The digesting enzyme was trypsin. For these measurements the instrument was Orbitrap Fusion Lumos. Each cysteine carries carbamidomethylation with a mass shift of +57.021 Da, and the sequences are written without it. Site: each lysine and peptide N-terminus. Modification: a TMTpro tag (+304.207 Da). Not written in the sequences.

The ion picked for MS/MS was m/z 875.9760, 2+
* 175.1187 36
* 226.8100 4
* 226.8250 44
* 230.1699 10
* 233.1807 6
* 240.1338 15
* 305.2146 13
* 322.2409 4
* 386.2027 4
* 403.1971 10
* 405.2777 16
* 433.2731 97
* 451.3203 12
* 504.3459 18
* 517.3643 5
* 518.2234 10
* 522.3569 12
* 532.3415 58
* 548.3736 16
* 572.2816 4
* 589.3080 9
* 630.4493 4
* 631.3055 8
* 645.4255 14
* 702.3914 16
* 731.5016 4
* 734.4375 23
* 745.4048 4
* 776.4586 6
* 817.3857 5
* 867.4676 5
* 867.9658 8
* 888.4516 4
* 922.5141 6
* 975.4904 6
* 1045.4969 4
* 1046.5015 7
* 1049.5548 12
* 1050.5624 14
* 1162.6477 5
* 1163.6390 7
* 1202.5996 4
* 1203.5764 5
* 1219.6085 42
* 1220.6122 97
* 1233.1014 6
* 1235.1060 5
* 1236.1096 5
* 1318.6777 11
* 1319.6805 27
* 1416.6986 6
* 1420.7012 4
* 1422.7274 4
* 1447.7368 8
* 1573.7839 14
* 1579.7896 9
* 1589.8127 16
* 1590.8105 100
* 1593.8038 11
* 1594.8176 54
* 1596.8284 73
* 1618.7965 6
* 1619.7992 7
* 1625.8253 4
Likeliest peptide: QVPFSGEIWIDR
Chance of being right: 0.99
Mods: only the fixed ones; Share of listed intensity explained: 37%; Bond coverage: 7 of 11; Observed mass: 1749.937 Da; Stretches of unproven order: P3-F4, G6-E7, W9-D11
Ions assigned: 175.12 y1, 589.31 y4, 702.39 y5, 888.45 y7, 975.49 y8, 1219.61 y10, 1318.68 y11, 433.27 b1, 532.34 b2, 776.46 b4, 1049.55 b7, 1162.65 b8, 386.20 y3-17, 572.28 y4-17, 405.28 a1, 504.35 a2, 867.47 precursor-17(2+), 518.22 internal PFSGE, 631.31 internal PFSGEI, 305.21 intact tag, 867.97 precursor-17(2+) M+1, 1050.56 b7 M+1